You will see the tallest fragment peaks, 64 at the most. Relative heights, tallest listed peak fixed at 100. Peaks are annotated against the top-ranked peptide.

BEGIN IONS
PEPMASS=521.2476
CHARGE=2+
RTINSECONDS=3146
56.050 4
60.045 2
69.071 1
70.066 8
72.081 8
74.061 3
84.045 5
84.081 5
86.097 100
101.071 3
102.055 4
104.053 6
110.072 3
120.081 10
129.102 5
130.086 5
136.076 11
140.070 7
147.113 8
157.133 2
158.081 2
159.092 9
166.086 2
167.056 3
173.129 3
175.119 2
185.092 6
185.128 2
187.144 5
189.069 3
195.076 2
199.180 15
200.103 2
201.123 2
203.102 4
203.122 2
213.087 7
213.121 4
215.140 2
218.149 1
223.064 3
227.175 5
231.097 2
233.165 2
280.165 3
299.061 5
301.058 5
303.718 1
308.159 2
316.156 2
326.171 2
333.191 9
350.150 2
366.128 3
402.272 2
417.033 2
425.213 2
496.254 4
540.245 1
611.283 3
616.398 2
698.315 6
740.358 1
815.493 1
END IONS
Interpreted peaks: 86.097 -> imm L/I, 136.076 -> imm Y, 333.191 -> y2, 159.092 -> imm W, 147.113 -> y1, 213.087 -> b2-18, 698.315 -> y5, 84.081 -> imm K-17, 187.144 -> internal-TL-28, 130.086 -> y1-17, 129.102 -> y1-18, 84.045 -> imm E-18, 102.055 -> a1, 496.254 -> y3, 203.102 -> a2, 366.128 -> internal-SDY, 74.061 -> imm T, 611.283 -> y4, 173.129 -> internal-LS-28, 201.123 -> internal-LS, 231.097 -> b2, 326.171 -> b3-18, 350.150 -> internal-YW, 215.140 -> internal-TL, 60.045 -> imm S
Best candidate: ETLSDYWK - firm
Mods: none
Chemical formula: C48H68N10O16
Monoisotopic mass: 1040.4815 Da
Precursor mass error: -0.8 ppm
Explained intensity: 61%
Backbone bonds with an ion: 6 of 7
Protein match: Neutral endopeptidase O (FTRO_0070370, A0A3F3H2L5)
Organism: Fructobacillus tropaeoli
Stretches of unproven order: E1-T2

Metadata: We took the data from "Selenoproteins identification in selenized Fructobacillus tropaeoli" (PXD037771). This sample is of Fructobacillus tropaeoli origin. Conditions of this sample: strain: CRL 2034; material: cell-free extract; medium: MRSf; time: 24 h growth; extract: size-exclusion chromatography selenium peak fraction, trypsin digest. For digestion, trypsin was used. Fragmentation: HCD; instrument: Q Exactive HF.